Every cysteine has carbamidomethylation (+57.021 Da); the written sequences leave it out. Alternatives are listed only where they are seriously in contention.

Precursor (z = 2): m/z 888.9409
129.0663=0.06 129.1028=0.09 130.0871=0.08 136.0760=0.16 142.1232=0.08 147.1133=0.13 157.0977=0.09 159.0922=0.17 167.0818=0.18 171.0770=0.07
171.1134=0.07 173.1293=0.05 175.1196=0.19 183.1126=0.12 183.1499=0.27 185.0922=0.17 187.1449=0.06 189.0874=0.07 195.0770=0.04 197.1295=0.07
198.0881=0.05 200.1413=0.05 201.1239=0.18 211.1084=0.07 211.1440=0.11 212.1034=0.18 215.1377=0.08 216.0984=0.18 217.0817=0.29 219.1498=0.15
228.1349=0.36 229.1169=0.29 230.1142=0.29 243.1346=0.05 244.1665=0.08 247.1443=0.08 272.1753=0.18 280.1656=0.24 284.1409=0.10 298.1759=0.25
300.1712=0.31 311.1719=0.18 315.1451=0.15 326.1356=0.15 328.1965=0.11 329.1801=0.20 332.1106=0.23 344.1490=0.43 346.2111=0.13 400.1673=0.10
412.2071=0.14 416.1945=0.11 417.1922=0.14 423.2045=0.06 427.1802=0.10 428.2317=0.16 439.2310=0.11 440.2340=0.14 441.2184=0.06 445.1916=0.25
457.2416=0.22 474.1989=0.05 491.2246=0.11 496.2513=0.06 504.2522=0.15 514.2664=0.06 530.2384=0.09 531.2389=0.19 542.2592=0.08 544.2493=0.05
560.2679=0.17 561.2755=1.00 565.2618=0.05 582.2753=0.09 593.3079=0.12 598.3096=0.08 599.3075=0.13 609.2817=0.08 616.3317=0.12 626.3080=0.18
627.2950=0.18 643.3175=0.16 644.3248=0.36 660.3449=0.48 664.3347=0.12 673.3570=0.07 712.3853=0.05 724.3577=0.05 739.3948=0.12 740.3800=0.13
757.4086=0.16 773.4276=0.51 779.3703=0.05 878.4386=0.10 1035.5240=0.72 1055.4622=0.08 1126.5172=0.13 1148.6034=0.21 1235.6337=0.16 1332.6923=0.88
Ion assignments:
| m/z | ion |
|---|---|
| 175.12 | y1 |
| 201.12 | a2 |
| 211.11 | b2-18 |
| 229.12 | b2 |
| 280.17 | internal-PSL-18 |
| 298.18 | internal-PSL |
| 326.14 | b3-18 |
| 332.11 | internal-DDT |
| 344.15 | b3 |
| 427.18 | b4-18 |
| 445.19 | b4 |
| 504.25 | y4 |
| 544.25 | y5-17 |
| 560.27 | internal-PSLFD |
| 561.28 | y5 |
| 643.32 | y6-17 |
| 660.34 | y6 |
| 673.36 | internal-PSLFDL |
| 724.36 | b7-18 |
| 773.43 | y7 |
| 1035.52 | y9 |
| 1148.60 | y10 |
| 1235.63 | y11 |
| 1332.69 | y12 |
Top hit: IDDTPSLFDLVGSQNR (99%)
Elemental formula: C76H121N21O28; Mass error: -1.0 ppm; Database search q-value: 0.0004; Protein match: Pyruvate carboxylase (SMACR_05967, A0A8S8ZUM7); Location: 445-460; Protein's organism: Sordaria macrospora; Neutral mass: 1775.867 Da; Cleavage: one end was not made by the enzyme; Residues whose order the peaks leave open: I1-D2, F8-D9, S13-N15

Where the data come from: The sample is from Sordaria macrospora. Sample conditions: material: mycelium, biotin affinity-enriched proteins; medium: Biomalt maize medium. The sample was digested using trypsin. The mass spectrometer used for acquisition was Q Exactive HF. The software merged each recognised isotope cluster into one peak at charge 1.